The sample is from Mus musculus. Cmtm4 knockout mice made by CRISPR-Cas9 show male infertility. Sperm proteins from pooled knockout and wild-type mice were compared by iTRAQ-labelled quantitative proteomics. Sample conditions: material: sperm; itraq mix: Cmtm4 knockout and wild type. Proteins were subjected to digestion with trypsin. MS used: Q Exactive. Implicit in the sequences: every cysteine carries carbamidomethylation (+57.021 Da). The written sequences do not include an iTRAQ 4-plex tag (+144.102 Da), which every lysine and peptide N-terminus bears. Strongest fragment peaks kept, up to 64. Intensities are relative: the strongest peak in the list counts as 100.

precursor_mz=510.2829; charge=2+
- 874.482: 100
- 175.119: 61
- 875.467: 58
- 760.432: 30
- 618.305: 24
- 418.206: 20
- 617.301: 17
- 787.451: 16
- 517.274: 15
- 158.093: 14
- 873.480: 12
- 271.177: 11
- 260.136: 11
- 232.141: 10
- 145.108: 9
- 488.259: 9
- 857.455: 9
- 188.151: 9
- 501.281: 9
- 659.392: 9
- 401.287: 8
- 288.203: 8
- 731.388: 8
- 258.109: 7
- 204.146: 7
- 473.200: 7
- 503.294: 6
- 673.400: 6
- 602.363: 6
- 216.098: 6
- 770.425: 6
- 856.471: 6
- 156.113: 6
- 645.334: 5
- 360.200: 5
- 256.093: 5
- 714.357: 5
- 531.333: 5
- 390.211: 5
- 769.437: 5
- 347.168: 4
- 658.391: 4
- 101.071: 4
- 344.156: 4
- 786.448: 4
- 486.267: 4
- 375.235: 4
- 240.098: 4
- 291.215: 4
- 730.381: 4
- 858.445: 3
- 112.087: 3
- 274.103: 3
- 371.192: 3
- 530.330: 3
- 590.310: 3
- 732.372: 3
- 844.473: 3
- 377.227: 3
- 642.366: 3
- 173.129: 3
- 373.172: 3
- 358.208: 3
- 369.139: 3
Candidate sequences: {"DSAVQSLR": "confident, 99%"}
Mods: only the fixed ones
Chemical formula: C39[13C]3H74N13[15N]O15
Calculated mass: 1018.5529 Da
Matched intensity: 39%
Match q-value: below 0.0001
Protein: GPI inositol-deacylase (Pgap1, Q3UUQ7)
Residues: 796-803
Species: Mus musculus
Measured neutral mass: 1018.551 Da
Residues whose order the peaks leave open: none
Fragment ions: 175.119 is y1, 760.432 is y7, 418.206 is b3, 517.274 is b4, 158.093 is y1-NH3, 271.177 is y2-NH3, 260.136 is b1, 232.141 is a1, 145.108 is tag ion, 501.281 is precursor-H2O^2, 288.203 is y2, 503.294 is y4, 673.400 is y6, 602.363 is y5, 645.334 is b5, 714.357 is b6-H2O, 390.211 is a3, 347.168 is b2, 101.071 is Imm-Q, 486.267 is y4-NH3, 375.235 is y3, 112.087 is Imm-R-NH3, 732.372 is b6, 358.208 is y3-NH3